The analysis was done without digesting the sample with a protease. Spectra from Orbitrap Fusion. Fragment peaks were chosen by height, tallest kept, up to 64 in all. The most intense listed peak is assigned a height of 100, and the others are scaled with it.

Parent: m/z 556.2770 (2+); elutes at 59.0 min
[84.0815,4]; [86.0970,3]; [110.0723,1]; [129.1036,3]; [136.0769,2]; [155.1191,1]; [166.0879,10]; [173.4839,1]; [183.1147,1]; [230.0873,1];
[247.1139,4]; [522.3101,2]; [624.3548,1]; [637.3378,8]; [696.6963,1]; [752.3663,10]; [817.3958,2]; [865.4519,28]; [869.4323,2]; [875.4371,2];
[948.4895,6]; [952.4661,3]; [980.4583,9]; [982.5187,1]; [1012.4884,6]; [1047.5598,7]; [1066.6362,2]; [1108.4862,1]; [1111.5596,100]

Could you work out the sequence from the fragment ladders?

The neutral mass calculated from the precursor m/z 556.2770 and charge 2+ is 1110.539 Da.

Stepping through the y ions from the C-terminus, beginning from water plus a proton (19.018):
y 522.3101: +503.2923 = an open gap
y 637.3378: +115.0277 = D
y 752.3663: +115.0285 = D
y 865.4519: +113.0856 = L/I
y 1012.4884: +147.0365 = M(+15.99)
Subtracting the last y ion from MH+: 99.06 = V

b ions read from the N-terminal end; the starting point is a proton (1.007):
b2 247.1139: +246.1066 = possibly M(+15.99) + V (order not shown)
b 817.3958: +570.2819 = an open gap
b 980.4583: +163.0625 = Y
Gap from the last b ion to MH+ - H2O: 113.08 = L/I

b 817.3958 plus y 522.3101 differs from the neutral mass plus two protons by 227.15 = possibly A + R, or K + V (order not shown)

The steps fix VM[+15.9949]LDD<227.15>YL, where a mass stands for residues that they leave open. Leu and Ile weigh the same, so both are written L.

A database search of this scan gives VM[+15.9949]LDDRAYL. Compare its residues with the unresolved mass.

Gap 227.15 -> RA (227.138)
Calculated mass 1110.538 Da; observed 1110.539 Da.

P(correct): 0.99
Assignments:
ion	m/z
immonium L/I	86.0970
immonium Y	136.0769
b2-CH4SO+	183.1147
b2+	247.1139
y4+	522.3101
y5+	637.3378
y6+	752.3663
b7+	817.3958
y7+	865.4519
y8-CH4SO+	948.4895
a8+	952.4661
b8+	980.4583
y8+	1012.4884
p+	1111.5596